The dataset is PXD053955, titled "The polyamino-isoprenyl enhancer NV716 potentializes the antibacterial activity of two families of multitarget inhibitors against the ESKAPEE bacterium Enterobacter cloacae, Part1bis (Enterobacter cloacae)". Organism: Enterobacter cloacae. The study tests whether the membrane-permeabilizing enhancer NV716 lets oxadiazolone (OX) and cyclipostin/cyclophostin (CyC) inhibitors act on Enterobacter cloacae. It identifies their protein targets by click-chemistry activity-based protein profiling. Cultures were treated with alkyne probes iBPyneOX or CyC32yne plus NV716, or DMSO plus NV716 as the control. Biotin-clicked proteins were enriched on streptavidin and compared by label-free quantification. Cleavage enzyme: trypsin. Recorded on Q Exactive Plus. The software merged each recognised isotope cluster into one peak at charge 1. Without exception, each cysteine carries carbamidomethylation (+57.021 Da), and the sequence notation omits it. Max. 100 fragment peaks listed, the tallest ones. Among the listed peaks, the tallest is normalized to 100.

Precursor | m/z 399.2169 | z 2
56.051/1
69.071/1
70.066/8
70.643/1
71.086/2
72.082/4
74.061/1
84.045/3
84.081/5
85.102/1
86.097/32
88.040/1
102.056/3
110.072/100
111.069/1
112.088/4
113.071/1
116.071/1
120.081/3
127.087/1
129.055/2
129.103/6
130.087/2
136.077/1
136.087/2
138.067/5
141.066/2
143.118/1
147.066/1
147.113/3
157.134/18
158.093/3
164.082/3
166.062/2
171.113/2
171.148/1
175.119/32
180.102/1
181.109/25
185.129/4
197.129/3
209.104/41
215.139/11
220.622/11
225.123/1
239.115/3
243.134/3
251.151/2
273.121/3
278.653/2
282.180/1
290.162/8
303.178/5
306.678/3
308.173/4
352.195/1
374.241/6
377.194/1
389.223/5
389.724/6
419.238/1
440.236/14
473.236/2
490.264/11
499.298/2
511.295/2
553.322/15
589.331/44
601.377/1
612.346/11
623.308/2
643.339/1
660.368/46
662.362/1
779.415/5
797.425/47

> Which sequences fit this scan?
1. HAVSLDR | 0.85
2. anything else | 0.15

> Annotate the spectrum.
imm. H	110.072
prec	797.425
y6	660.368
y5	589.331
b2	209.104
imm. L/I	86.097
y1	175.119
a2	181.109
y4	490.264
b3-H2O	290.162
b3	308.173
imm. V	72.082
imm. R-NH3	112.088
y1-NH3	158.093
y2-NH3	273.121
AV internal	171.113
y4-NH3	473.236
imm. D	88.040
b4-H2O	377.194
AV-CO internal	143.118
y6-NH3	643.339

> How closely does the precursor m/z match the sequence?
Compared with the calculated m/z (399.2169), the error amounts to +0.1 ppm.

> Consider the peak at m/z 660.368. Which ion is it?
The peak at m/z 660.368 is assigned to y6, which represents the last 6 residues (AVSLDR), charge 1+.

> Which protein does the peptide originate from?
Autoinducer 2 import ATP-binding protein LsrA (lsrA, A0ABD0BQL4), residues 479 to 485; number of other genes with the same peptide: 1.

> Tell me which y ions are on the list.
y1, y4, y5 and y6.